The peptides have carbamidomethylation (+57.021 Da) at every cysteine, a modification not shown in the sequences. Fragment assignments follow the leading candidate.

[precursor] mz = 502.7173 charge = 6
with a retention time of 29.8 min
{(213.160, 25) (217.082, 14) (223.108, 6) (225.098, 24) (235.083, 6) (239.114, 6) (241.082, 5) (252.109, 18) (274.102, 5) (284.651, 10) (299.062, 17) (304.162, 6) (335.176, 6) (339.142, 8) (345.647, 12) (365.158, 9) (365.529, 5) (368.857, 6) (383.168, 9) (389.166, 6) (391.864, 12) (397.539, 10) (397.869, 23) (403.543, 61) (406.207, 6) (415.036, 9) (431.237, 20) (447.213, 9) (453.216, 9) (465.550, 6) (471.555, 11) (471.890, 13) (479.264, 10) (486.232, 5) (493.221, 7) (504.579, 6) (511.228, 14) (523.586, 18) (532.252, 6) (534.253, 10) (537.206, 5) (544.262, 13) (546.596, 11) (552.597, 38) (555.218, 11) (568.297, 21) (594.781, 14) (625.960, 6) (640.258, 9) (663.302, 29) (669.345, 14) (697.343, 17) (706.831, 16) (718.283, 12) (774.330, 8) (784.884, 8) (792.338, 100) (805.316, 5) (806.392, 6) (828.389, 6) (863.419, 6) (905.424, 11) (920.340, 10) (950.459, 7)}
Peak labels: 431.237 (y4); 568.297 (y5); 284.651 (y5++); 669.345 (y6); 335.176 (y6++); 863.419 (y8); 950.459 (y9); 544.262 (y10++); 594.781 (y11++); 706.831 (y13++); 471.555 (y13+++); 504.579 (y14+++); 784.884 (y15++); 523.586 (y15+++); 828.389 (y16++); 552.597 (y16+++); 625.960 (y18+++); 339.142 (b4); 555.218 (b6); 718.283 (b7); 805.316 (b8); 920.340 (b9); 537.206 (b6-H2O); 274.102 (SEG internal); 383.168 (THSG internal); 471.890 (y13+++ isotope)
Putative peptide: GSGHSEYSDSEGYSGVSHTHSGHTHGQAR, probability 99%
Modified residues: none
Chemical formula: C122H175N43O48
Calculated monoisotopic mass: 3010.2575 Da
Precursor mass error: +0.9 ppm
Intensity explained: 35%
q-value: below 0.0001
Protein: Filaggrin-2 (FLG2, Q5D862)
Organism: Homo sapiens
Residues whose order the peaks leave open: G1-H4, S5-E6, S10-E11, G12-Y13, S17-H18, G22-H23, G26-R29

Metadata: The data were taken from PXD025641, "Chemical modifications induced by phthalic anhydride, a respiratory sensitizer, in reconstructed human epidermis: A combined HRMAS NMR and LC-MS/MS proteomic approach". Organism of origin: Homo sapiens. Sample conditions: material: reconstructed human epidermis; treatment: phthalic anhydride (13C). Proteolysis: trypsin. These spectra were measured on Q Exactive HF.